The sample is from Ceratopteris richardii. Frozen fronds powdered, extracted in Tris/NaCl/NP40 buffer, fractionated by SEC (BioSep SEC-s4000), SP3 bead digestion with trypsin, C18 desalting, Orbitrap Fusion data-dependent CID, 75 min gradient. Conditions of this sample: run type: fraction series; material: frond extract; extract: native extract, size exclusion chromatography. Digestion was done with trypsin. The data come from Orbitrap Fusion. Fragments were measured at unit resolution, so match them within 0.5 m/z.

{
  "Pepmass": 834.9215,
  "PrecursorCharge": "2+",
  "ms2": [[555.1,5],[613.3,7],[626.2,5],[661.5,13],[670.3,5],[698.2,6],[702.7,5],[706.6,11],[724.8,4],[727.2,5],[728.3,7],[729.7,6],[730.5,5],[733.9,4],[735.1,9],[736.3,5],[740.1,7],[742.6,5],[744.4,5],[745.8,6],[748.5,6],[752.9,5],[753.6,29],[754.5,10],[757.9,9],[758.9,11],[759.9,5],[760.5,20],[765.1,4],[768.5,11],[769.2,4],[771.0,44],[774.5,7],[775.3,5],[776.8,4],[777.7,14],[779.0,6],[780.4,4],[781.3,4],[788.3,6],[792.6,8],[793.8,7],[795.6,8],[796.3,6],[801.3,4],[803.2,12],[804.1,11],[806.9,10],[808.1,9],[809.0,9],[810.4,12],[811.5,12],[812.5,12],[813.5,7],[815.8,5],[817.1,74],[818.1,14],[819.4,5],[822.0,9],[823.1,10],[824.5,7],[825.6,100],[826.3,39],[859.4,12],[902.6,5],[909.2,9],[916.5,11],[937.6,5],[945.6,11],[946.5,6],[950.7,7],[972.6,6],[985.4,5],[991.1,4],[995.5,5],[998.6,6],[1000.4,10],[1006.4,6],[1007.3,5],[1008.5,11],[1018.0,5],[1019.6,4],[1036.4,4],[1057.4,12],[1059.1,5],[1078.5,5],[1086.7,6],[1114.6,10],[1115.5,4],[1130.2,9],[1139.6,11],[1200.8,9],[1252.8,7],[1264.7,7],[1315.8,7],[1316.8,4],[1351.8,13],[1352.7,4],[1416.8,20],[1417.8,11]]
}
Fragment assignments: 661.5 -> y6 | 760.5 -> y7 +V | 859.4 -> y8 +V | 972.6 -> y9 +I | 1086.7 -> y10 +N | 1200.8 -> y11 +N | 1315.8 -> y12 +D | 1416.8 -> y13 +T | 777.7 -> y14²⁺ +H | 810.4 -> b7 | 1008.5 -> b9 +VV | 1139.6 -> b10 +M | 1252.8 -> b11 +L | 1351.8 -> b12 +V | 825.6 -> p-H2O²⁺ | 1316.8 -> y12 iso1 | 1352.7 -> b12 iso1 | 1417.8 -> y13 iso1
Hits:
* DHTDNNIVVMLVGNK (prob. 0.99)
Modifications: none | Molecular formula: C70H117N21O24S | Monoisotopic mass: 1667.8301 Da | Precursor mass error: -1.0 ppm | Matched intensity: 28% | Backbone bonds with an ion: 12 of 14 | Precursor neutral mass: 1667.828 Da